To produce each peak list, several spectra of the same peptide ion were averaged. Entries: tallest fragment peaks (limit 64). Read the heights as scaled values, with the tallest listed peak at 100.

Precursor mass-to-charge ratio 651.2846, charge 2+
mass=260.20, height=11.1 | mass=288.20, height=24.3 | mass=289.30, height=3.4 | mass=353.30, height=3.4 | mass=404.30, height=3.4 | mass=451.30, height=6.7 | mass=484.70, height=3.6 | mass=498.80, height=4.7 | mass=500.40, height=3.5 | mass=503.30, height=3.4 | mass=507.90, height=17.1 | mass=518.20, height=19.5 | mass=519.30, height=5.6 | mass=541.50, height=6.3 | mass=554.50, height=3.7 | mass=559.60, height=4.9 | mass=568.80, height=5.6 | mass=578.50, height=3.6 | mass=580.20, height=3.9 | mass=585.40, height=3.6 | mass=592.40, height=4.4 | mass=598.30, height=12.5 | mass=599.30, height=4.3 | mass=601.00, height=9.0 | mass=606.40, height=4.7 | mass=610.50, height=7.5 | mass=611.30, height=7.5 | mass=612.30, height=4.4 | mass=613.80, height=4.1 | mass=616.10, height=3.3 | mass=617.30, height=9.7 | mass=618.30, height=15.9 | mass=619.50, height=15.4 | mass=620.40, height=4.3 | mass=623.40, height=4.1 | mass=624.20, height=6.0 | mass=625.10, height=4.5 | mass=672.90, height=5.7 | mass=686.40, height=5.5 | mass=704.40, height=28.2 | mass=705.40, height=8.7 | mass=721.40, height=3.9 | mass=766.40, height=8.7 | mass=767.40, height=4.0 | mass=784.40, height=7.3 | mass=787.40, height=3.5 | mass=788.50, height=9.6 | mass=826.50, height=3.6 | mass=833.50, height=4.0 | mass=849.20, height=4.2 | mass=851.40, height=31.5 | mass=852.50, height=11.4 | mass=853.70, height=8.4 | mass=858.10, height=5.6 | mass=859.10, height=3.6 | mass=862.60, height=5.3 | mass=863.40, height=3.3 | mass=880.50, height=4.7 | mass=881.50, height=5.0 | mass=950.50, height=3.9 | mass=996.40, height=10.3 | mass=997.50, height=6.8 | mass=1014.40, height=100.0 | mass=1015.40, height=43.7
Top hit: TWYM(+15.99)SVNTHF - 99%
Modifications: oxidation on M4; Matched intensity: 66%; Taxon: Escherichia coli; Order not shown by the fragments: T8-F10
Fragment assignments:
- y(3) +THF, 404.30
- y(4) +N, 518.20
- y(5) +V, 617.30
- y(6) +S, 704.40
- y(7) +M(+15.99), 851.40
- y(8) +Y, 1014.40
- y(8)(2+), 507.90
- y(9)(2+) +W, 601.00
- b(2) +TW, 288.20
- b(3) +Y, 451.30
- b(4) +M(+15.99), 598.30
- b(6) +SV, 784.40
- y(6)-H2O, 686.40
- y(7)-H2O, 833.50
- y(8)-H2O, 996.40
- b(4)-H2O, 580.20
- b(6)-H2O, 766.40
- b(7)-H2O, 880.50
- b(7)-NH3, 881.50
- a(2), 260.20
- y(4) isotope, 519.30
- y(6) isotope, 705.40
- b(6)-H2O isotope, 767.40
- y(7) isotope, 852.50
- y(8) isotope, 1015.40

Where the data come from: The sample was obtained from Escherichia coli. The experiment used CID for fragmentation. The fragment scans are low resolution (about ±0.5 m/z).